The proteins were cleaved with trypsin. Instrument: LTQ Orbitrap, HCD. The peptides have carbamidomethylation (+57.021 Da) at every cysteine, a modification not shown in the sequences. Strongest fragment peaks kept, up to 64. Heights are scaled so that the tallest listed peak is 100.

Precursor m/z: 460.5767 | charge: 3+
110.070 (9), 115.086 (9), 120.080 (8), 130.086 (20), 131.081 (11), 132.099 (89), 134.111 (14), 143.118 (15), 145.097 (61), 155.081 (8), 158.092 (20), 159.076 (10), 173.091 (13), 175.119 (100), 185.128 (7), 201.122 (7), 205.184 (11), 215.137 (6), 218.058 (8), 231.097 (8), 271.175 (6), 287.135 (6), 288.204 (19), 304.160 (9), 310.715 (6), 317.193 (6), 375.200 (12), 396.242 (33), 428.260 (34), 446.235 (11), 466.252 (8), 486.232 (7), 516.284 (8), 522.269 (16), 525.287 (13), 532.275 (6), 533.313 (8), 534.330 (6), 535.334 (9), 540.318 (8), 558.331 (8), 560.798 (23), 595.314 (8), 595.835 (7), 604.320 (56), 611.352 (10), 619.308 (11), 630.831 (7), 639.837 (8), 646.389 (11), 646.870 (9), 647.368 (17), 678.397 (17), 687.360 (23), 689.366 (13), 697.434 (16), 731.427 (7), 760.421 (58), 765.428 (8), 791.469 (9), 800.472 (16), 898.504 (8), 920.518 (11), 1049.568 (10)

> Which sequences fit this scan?
TASAEEIK(+28.03)AFER
Confidence: very likely, 90%
Next best: none in contention

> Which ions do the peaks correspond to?
120.080 -> imm. F; 131.081 -> int AS-CO; 145.097 -> a2; 155.081 -> b2-H2O; 158.092 -> y1-NH3; 159.076 -> int AS; 173.091 -> b2; 175.119 -> y1; 287.135 -> y2-NH3; 304.160 -> y2; 396.242 -> y6(2+); 516.284 -> y8-H2O(2+); 522.269 -> y4; 525.287 -> y8(2+); 560.798 -> y9(2+); 595.314 -> y10-H2O(2+); 604.320 -> y10(2+); 630.831 -> y11-H2O(2+); 639.837 -> y11(2+); 678.397 -> y5; 791.469 -> y6; 920.518 -> y7; 1049.568 -> y8